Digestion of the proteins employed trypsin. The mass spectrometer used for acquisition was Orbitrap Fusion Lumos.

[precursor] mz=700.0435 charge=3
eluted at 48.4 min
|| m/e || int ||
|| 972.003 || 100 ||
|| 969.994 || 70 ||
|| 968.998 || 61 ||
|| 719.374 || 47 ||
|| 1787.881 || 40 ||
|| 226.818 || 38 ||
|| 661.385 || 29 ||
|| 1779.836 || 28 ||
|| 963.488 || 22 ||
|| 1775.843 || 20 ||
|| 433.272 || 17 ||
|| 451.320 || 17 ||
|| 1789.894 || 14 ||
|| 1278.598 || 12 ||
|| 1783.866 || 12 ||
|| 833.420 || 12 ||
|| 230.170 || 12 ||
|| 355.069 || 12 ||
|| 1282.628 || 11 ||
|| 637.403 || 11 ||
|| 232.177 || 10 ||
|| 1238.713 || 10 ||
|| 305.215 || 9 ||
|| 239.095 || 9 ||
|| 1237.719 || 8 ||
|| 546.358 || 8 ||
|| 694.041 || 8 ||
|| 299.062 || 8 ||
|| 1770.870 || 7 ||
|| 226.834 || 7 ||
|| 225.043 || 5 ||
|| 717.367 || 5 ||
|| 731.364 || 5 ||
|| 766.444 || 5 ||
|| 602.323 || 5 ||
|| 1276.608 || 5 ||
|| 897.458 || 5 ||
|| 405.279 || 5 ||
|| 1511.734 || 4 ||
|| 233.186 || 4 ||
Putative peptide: [TMTpro]-QLDNGQSREEWK[TMTpro]
Reliability: 0.99
Monoisotopic mass: 2097.1100 Da | Mass error: -0.6 ppm | Bond coverage: 7 of 11 | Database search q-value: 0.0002 | Measured neutral mass: 2097.109 Da
Peak identities:
y9²⁺	719.374
b3	661.385
b1	433.272
y1	451.320
y2	637.403
cleaved tag	305.215
b2	546.358
precursor-H2O³⁺	694.041
b10²⁺	731.364
y3	766.444
b8²⁺	602.323
a1	405.279